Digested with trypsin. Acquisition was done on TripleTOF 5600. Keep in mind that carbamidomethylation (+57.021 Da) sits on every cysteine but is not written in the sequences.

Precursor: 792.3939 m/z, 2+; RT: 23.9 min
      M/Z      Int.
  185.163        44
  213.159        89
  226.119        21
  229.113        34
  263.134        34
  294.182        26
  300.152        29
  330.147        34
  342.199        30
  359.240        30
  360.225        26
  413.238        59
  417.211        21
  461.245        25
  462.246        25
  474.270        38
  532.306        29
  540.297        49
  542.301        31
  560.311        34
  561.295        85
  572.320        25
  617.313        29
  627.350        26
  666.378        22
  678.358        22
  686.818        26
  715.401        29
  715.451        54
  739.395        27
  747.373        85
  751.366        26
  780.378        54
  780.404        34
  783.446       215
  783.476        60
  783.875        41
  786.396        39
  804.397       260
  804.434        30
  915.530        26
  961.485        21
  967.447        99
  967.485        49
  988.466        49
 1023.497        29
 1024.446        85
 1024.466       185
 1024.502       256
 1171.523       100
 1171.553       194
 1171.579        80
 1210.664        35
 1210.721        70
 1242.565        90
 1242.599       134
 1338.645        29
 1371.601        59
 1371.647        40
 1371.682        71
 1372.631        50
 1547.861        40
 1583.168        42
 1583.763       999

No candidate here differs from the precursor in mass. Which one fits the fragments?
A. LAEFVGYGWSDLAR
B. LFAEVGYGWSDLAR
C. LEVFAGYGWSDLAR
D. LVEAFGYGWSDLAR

Choice D, LVEAFGYGWSDLAR. The counts of b and y ions that match are 13 for A, 13 for B, 14 for C and 18 for D.

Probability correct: 99%
Peaks accounted for:
a2	185.163
b2	213.159
int(VEA)	300.152
b3	342.199
y3	359.240
b4	413.238
y4	474.270
a5	532.306
b5-H2O	542.301
b5	560.311
y5	561.295
b6	617.313
y6	747.373
b7	780.404
precursor-NH3 2+	783.875
y7-H2O	786.396
y7	804.397
y8	967.447
b9	1023.497
y9	1024.502
y10	1171.553
y11	1242.599
b12	1338.645
y12	1371.647
y12 isotope	1372.631
precursor	1583.763